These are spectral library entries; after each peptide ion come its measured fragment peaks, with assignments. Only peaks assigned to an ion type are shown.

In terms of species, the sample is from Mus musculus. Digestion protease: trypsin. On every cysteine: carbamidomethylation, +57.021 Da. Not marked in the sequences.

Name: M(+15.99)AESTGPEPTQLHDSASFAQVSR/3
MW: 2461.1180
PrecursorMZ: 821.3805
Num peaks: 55
102.055 6 imm. E
110.072 12 imm. H
155.081 24 b2-CH4SO
175.119 10 y1
191.085 53 a2
199.108 7 internal PT
217.081 3 internal ES
219.080 100 b2
227.102 11 internal PE
256.128 5 internal TGP
262.151 13 y2
284.124 30 b3-CH4SO
299.171 4 internal AQV
309.155 7 internal PTQ-H2O
327.166 13 internal PTQ
330.111 7 b3-H2O
348.122 65 b3
361.219 6 y3
371.155 9 b4-CH4SO
385.171 3 internal TGPE
417.147 6 b4-H2O
435.155 7 b4
440.250 7 internal PTQL
489.277 6 y4
518.193 4 b5-H2O
529.223 4 b6-CH4SO
560.314 9 y5
577.310 3 internal PTQLH
602.788 13 y11^2
692.333 5 internal PTQLHD
707.384 8 y6
714.351 4 y13-H2O^2
714.848 5 y13-NH3^2
723.363 6 y13^2
794.411 18 y7
813.405 11 y15-H2O^2
877.924 9 y16-H2O^2
886.928 3 y16^2
926.951 6 y17-NH3^2
935.457 51 y17^2
952.483 31 y9
954.957 6 y18-H2O^2
955.462 8 y18-NH3^2
963.969 65 y18^2
1005.485 6 y19-H2O^2
1014.493 31 y19^2
1048.998 11 y20-H2O^2
1058.007 40 y20^2
1067.511 35 y10
1113.522 11 y21-H2O^2
1122.535 17 y21^2
1158.041 4 y22^2
1204.568 51 y11
1317.652 20 y12
1643.812 13 y15
Estimated confidence: 0.99

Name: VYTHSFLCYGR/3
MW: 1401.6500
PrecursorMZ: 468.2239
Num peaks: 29
110.071 33 imm. H
120.081 35 imm. F
133.043 12 imm. C(cam)
136.076 100 imm. Y
158.092 5 y1-NH3
175.118 22 y1
215.113 5 y2-NH3
232.140 13 y2
235.144 20 a2
326.145 4 y5-NH3^2
378.179 5 y3-NH3
384.164 4 internal YTH-H2O
395.203 24 y3
402.176 4 internal YTH
511.239 14 y8-H2O^2
520.241 20 y8^2
555.234 42 y4
561.757 5 y9-H2O^2
570.264 5 b5-H2O
570.765 8 y9^2
643.293 6 y10-H2O^2
652.295 5 y10^2
668.318 15 y5
717.332 6 b6-H2O
735.341 5 b6
815.383 14 y6
884.409 4 y7-H2O
902.417 54 y7
1039.472 8 y8
Estimated confidence: 0.99